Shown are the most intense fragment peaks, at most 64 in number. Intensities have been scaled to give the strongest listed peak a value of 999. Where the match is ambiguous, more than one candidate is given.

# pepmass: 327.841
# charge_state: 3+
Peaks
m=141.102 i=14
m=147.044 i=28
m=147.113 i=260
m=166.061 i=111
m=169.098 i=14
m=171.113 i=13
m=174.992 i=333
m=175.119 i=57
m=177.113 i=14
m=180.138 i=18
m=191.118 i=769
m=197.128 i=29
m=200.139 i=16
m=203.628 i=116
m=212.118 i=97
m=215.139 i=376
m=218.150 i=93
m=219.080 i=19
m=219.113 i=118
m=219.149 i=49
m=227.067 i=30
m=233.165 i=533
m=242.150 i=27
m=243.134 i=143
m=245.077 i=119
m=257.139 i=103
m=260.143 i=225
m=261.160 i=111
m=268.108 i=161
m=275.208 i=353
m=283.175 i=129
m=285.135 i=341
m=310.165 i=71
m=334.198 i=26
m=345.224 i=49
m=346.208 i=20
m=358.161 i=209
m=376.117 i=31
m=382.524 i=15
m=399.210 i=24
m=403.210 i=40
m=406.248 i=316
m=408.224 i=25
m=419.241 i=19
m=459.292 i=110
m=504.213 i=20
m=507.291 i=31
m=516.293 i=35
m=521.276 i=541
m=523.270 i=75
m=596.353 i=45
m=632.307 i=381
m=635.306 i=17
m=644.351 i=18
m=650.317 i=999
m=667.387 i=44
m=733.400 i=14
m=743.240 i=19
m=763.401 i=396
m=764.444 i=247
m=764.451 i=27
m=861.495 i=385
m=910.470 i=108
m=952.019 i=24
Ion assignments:
* 147.11 = y1
* 191.12 = a2
* 203.63 = y3++
* 215.14 = LE-CO internal
* 219.11 = b2
* 227.07 = ED-H2O internal
* 233.17 = FL-CO internal
* 243.13 = LE internal
* 245.08 = ED internal
* 260.14 = MK internal
* 261.16 = FL internal
* 275.21 = y2
* 358.16 = LED internal
* 376.12 = EDM internal
* 406.25 = y3
* 504.21 = EDMK internal
* 521.28 = y4
* 632.31 = y5-H2O
* 650.32 = y5
* 763.40 = y6
* 910.47 = y7
Proposed sequence: AFLEDMKK [99%]
PTMs: none
Chemical formula: C44H72N10O13S
Monoisotopic mass: 980.5001 Da
Bonds covered: 7 of 7
Species: Mus musculus
Order not fixed by the main ion series: none

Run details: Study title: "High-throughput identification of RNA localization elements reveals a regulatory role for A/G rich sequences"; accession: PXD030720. The sample under study is from Mus musculus. The digestion used trypsin. Instrument for these spectra: Q Exactive HF. Fragments with a clear isotope pattern were recalculated as singly charged ions.